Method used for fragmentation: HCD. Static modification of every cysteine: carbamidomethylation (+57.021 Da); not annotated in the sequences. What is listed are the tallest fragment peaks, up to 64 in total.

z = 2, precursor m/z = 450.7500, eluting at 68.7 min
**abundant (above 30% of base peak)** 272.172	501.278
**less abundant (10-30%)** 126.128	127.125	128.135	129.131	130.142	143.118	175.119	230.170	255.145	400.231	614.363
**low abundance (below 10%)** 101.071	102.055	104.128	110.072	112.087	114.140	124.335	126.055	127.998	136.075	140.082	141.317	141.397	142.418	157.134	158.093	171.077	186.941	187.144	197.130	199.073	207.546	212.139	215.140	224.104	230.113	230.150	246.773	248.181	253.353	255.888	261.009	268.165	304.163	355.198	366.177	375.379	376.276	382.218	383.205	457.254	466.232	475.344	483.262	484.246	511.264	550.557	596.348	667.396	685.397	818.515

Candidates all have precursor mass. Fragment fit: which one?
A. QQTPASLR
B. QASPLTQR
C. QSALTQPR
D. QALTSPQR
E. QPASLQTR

(C)

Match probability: 99%
Matched peaks: a1 at 101.071 | imm R-NH3 at 112.087 | y1-NH3 at 158.093 | y1 at 175.119 | LT-CO internal at 187.144 | LT-H2O internal at 197.130 | b2-NH3 at 199.073 | LT internal at 215.140 | TQ internal at 230.113 | y2-NH3 at 255.145 | y2 at 272.172 | y3-H2O at 382.218 | y3-NH3 at 383.205 | y3 at 400.231 | y4 at 501.278 | y5-H2O at 596.348 | y5 at 614.363 | y6-H2O at 667.396 | y6 at 685.397